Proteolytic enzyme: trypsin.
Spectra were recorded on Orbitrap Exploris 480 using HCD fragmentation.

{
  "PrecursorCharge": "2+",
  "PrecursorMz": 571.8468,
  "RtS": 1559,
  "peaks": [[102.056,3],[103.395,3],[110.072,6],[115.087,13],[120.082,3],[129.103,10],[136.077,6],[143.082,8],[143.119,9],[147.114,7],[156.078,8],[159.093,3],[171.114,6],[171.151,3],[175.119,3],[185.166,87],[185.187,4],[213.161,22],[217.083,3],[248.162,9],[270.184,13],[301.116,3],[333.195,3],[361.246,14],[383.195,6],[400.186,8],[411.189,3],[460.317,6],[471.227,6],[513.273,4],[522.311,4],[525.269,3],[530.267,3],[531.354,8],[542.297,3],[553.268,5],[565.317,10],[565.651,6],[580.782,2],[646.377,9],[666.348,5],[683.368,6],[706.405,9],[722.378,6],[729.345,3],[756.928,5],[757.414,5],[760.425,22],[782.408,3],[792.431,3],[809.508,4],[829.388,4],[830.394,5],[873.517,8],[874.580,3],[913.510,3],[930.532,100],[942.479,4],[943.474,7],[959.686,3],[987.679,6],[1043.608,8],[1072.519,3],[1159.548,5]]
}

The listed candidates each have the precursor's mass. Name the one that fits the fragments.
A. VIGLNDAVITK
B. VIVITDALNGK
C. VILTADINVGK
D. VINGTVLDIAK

VIGLNDAVITK, option A.

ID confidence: almost certain, 99%
Interpreted peaks: y1 at 147.114; y2 at 248.162; y3 at 361.246; y4 at 460.317; y5 at 531.354; y6 at 646.377; y7 at 760.425; y8 at 873.517; y9 at 930.532; y10 at 1043.608; y10(2+) at 522.311; b2 at 213.161; b3 at 270.184; b7 at 683.368; y1-H2O at 129.103; y9-NH3 at 913.510; b7-NH3 at 666.348; a2 at 185.166; int. IG-CO at 143.119; int. IG at 171.114; int. NDA at 301.116; int. GLND at 400.186